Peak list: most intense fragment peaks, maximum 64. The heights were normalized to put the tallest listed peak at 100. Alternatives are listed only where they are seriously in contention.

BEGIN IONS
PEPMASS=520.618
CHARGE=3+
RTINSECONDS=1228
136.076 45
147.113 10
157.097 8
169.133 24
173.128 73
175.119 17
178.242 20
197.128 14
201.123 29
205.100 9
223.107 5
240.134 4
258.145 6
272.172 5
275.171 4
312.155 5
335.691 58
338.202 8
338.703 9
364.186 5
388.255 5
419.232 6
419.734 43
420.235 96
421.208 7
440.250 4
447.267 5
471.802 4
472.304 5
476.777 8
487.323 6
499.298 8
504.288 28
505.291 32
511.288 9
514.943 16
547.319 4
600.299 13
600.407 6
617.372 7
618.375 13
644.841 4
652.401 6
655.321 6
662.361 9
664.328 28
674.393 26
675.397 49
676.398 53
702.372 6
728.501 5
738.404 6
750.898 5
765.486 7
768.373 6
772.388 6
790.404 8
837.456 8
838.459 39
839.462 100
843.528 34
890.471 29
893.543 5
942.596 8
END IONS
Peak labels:
335.691 → y6++
136.076 → immonium Y
890.471 → b7
175.119 → y1
514.943 → p-NH3+++
662.361 → b5
499.298 → b4
768.373 → y7-NH3
702.372 → y12++
272.172 → y2
644.841 → b11++
Putative peptide: RLTQYIDGQGRPR
Match probability: 99%
Alternatives: none
PTMs: none | Explained intensity: 18% | Bond coverage: 6 of 12 | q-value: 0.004 | Termini: one end was not made by the enzyme | Order taken from the database: L2-Q4, I6-D7, G8-R11

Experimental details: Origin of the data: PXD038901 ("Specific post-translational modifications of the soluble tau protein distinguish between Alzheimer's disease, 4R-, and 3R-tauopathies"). This one is from Homo sapiens. The sample: material: post mortem brain cortex. Protease: trypsin. MS2 spectra: HCD, acquired on Orbitrap Fusion Lumos.